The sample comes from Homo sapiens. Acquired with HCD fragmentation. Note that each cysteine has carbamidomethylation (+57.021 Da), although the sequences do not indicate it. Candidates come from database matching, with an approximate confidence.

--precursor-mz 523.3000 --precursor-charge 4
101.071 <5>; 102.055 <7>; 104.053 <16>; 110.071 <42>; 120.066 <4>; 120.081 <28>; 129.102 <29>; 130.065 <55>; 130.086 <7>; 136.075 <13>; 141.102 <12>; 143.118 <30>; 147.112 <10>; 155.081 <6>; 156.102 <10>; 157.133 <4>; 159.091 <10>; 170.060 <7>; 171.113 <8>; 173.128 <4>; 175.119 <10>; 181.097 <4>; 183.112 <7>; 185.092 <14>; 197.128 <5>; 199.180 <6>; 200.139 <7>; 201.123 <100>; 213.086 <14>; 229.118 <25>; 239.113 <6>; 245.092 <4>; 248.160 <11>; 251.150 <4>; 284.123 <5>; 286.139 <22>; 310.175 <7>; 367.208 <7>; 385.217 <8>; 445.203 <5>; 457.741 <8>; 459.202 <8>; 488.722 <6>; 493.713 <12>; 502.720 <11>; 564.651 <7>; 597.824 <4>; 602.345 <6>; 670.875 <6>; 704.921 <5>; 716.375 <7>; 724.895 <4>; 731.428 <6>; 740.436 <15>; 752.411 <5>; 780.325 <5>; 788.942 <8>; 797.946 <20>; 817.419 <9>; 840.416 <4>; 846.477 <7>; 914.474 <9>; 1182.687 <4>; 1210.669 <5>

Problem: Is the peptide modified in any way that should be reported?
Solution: Nope.

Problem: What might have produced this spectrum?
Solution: DIGIPDATGRLEILQIHTK (90%)

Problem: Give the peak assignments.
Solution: 201.123 -> a2; 110.071 -> H immonium; 143.118 -> internal-IG-CO; 129.102 -> y1-H2O; 229.118 -> b2; 286.139 -> b3; 797.946 -> y14 2+; 740.436 -> y13 2+; 213.086 -> internal-PD; 185.092 -> internal-PD-CO; 248.160 -> y2; 147.112 -> y1; 385.217 -> y3; 171.113 -> internal-IG; 788.942 -> y14-H2O 2+; 846.477 -> y15 2+; 130.086 -> y1-NH3; 564.651 -> y15 3+; 102.055 -> E immonium; 367.208 -> y3-H2O; 239.113 -> internal-HT; 731.428 -> y13-H2O 2+; 602.345 -> y16 3+; 704.921 -> y12 2+; 284.123 -> internal-PDA; 101.071 -> Q immonium; 251.150 -> internal-IH